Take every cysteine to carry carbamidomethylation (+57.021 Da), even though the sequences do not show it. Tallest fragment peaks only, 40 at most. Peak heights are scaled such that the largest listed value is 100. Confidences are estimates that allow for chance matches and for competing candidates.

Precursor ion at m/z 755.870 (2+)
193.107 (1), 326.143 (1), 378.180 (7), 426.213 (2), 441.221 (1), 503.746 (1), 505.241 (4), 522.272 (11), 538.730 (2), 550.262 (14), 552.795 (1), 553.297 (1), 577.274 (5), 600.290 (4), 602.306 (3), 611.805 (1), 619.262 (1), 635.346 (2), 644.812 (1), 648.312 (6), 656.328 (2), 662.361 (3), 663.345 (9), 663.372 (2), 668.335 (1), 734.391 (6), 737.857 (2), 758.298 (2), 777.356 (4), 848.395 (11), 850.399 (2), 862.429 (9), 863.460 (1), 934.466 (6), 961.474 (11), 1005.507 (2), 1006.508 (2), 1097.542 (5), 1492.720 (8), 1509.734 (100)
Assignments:
- int. STH, 326.143
- y3, 378.180
- b5, 550.262
- y5, 577.274
- y11^2, 600.290
- a6, 635.346
- y6, 648.312
- b6, 663.345
- b7, 734.391
- y7, 777.356
- y8, 848.395
- b9, 934.466
- y9, 961.474
- b10, 1005.507
Proposed sequence: (pyro)-QLSTHLAEAAQCAK (99%)
Chemical formula: C63H103N19O22S
Monoisotopic mass: 1509.7246 Da
Backbone bonds with an ion: 8 of 13
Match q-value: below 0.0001
Order not shown by the fragments: Q1-S3, T4-H5, C12-K14

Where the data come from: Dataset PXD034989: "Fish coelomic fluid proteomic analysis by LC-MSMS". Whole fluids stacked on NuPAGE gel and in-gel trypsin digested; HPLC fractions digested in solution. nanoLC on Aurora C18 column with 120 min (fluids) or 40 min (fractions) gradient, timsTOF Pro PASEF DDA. The protease here was trypsin. The instrument was timsTOF Pro.